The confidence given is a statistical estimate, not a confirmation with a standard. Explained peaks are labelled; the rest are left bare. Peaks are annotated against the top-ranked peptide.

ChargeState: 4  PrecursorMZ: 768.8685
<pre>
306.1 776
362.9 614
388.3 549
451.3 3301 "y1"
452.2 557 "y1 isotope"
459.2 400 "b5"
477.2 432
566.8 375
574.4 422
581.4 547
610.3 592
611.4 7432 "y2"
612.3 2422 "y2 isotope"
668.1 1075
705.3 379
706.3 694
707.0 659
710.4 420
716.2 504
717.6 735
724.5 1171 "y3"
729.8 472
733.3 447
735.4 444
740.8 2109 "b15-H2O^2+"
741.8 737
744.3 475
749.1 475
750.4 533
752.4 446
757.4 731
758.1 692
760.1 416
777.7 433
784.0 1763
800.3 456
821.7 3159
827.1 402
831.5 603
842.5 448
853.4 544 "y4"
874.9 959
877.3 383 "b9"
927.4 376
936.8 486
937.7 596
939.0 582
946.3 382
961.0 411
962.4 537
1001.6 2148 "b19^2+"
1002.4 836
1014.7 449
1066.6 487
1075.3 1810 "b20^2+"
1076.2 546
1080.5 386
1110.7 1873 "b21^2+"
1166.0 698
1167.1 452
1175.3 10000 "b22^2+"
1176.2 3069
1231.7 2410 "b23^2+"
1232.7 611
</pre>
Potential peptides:
- TSAAQAIHPGC[+57.0215]GFLSENMEFAELC[+57.0215]K[+304.2071] 0.90
Mods: carbamidomethylation on C11, carbamidomethylation on C24 and a TMTpro tag on K25; Cleavages seen: 8 of 24; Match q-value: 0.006; From protein: Methylcrotonoyl-CoA carboxylase subunit alpha, mitochondrial (MCCC1, Q96RQ3); Position in protein: 119-143; Taxon: Homo sapiens; Measured neutral mass: 3071.445 Da; Order taken from the database: T1-Q5, A6-P9, G10-E19

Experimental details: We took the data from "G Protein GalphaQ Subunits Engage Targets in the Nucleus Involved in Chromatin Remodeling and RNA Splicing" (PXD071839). Material from Homo sapiens was analysed. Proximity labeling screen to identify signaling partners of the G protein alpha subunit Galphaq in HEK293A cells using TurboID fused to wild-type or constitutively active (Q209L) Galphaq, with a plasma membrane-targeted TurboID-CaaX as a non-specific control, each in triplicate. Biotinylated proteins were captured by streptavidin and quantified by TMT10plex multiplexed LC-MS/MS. Recorded for this sample: strain: HEK293A; material: cells; extract: streptavidin pulldown of biotinylated proteins; multiplexed conditions: Galphaq(Q209L)-TurboID, Galphaq(wild type)-TurboID, TurboID-CaaX control. Protein cleavage by trypsin. How were the spectra acquired? On Orbitrap Fusion, using CID. Fragments were measured at unit resolution, so match them within 0.5 m/z.